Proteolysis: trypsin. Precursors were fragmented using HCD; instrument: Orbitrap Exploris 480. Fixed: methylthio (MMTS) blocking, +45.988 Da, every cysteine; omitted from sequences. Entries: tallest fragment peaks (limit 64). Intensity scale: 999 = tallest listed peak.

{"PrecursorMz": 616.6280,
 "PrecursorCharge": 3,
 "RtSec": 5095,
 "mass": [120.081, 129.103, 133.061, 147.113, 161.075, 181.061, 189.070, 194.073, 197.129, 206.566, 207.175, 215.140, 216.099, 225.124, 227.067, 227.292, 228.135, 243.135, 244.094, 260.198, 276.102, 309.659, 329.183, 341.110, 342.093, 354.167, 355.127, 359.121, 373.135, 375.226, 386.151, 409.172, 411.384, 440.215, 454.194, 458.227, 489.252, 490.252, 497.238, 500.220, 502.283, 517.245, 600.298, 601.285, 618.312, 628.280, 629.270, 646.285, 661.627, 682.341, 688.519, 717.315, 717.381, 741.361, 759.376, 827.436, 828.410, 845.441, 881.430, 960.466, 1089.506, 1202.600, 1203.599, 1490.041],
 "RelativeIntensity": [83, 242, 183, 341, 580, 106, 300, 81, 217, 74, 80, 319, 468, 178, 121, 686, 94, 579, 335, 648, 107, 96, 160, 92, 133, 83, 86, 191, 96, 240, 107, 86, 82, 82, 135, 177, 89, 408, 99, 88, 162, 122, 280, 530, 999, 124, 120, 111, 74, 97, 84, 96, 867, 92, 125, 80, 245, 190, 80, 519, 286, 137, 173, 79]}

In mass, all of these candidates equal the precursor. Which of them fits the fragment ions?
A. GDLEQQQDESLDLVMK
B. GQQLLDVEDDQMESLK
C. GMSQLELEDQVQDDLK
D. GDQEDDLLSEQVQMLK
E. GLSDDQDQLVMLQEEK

C, peptide GMSQLELEDQVQDDLK. Series b and y, matched ions: 1 for A, 2 for B, 16 for C, 2 for D and 1 for E.

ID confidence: confident, 99%
Labelled peaks: y_5 at 618.312, y_6 at 717.381, y_2 at 260.198, a_2 at 161.075, LE internal at 243.135, y_5-17 at 601.285, y_8 at 960.466, SQ internal at 216.099, y_4 at 490.252, y_1 at 147.113, DQ internal at 244.094, LE-28 internal at 215.140, b_2 at 189.070, y_9 at 1089.506, y_5-18 at 600.298, y_7-17 at 828.410, y_1-18 at 129.103, y_3 at 375.226, QDD internal at 359.121, y_7 at 845.441, LE-18 internal at 225.124, SQLE internal at 458.227, y_10 13C at 1203.599, SQL internal at 329.183, y_10 at 1202.600, b_7 at 759.376, b_6-18 at 628.280, b_5 at 517.245, b_6 at 646.285, b_4-18 at 386.151, b_3 at 276.102, y_5^2 at 309.659, EDQ internal at 373.135, QV internal at 228.135, b_7-18 at 741.361, a_5 at 489.252, b_5-17 at 500.220, EDQ-18 internal at 355.127, y_7-18 at 827.436